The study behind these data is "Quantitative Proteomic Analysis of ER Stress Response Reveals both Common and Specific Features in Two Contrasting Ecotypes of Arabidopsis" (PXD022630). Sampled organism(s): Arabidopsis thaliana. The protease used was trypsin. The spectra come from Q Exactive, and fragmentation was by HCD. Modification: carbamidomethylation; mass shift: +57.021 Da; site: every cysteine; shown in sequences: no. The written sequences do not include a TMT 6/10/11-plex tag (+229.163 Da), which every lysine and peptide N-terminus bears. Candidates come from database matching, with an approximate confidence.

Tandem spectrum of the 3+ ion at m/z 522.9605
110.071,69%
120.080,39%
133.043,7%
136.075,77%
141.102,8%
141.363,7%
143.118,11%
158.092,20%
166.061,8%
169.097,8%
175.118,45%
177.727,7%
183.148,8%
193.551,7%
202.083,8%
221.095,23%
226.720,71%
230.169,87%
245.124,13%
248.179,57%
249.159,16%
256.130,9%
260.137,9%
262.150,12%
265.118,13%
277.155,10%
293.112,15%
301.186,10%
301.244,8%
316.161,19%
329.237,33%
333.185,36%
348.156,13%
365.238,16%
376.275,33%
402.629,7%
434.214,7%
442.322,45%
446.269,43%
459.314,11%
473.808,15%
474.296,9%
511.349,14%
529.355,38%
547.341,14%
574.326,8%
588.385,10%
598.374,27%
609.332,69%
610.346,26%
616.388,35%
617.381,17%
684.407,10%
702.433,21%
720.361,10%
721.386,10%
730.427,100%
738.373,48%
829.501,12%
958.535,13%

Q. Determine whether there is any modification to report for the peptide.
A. None.

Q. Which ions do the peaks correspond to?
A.
175.118	y1 +R
262.150	y2 +S
333.185	y3 +A
446.269	y4 +L
609.332	y5 +Y
738.373	y6 +E
329.237	b1 +V
442.322	b2 +L
529.355	b3 +S
616.388	b4 +S
730.427	b5 +N
829.501	b6 +V
958.535	b7 +E
158.092	y1-NH3
245.124	y2-NH3
316.161	y3-NH3
720.361	y6-H2O
511.349	b3-H2O
598.374	b4-H2O
301.244	a1
588.385	a4
702.433	a5
202.083	int. SN
249.159	int. YL-CO
265.118	int. EY-CO
277.155	int. YL
293.112	int. EY
136.075	imm(Y)
230.169	whole tag
610.346	y5 isotope
617.381	b4 isotope

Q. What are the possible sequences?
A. VLSSNVEYLASR
P(correct): 0.99